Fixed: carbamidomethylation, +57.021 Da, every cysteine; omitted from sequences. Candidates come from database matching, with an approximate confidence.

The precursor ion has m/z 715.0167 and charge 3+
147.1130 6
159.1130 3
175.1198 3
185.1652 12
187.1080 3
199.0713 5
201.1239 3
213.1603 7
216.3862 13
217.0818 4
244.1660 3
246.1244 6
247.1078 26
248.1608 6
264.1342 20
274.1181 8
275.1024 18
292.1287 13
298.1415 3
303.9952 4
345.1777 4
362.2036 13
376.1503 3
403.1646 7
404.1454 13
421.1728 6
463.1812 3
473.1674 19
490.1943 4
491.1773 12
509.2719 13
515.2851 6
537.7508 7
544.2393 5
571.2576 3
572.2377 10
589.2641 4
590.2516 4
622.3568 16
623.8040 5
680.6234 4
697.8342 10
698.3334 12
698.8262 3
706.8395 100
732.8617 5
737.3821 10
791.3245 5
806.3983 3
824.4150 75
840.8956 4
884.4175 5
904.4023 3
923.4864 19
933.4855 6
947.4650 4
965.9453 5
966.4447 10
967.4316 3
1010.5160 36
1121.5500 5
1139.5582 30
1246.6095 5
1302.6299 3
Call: VLYSSEAFPTN(deam)FRDPEAAK
Match probability: 0.85
Not ruled out: none close
Modified residues: deamidation on N11
Calculated mass: 2142.0269 Da
Precursor mass error: +0.6 ppm
Share of listed intensity explained: 11%
Bond coverage: 8 of 18
Precursor neutral mass: 2142.028 Da
Order taken from the database: V1-L2, S5-E6, A7-F8, P9-N11, F12-D14, P15-A18
What each peak is:
y1: 147.1130
a2: 185.1652
y2-NH3: 201.1239
b2: 213.1603
y5: 515.2851
y11 2+: 623.8040
y13 2+: 732.8617
y15 2+: 840.8956
y16 2+: 884.4175
y8: 933.4855
y17 2+: 965.9453
y17 2+ isotope: 966.4447
y11: 1246.6095

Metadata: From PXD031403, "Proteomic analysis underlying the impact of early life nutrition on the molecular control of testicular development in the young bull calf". Organism(s): Bos taurus. Sample conditions: material: testes parenchyma. For digestion, trypsin was used. Acquired on Q Exactive with HCD.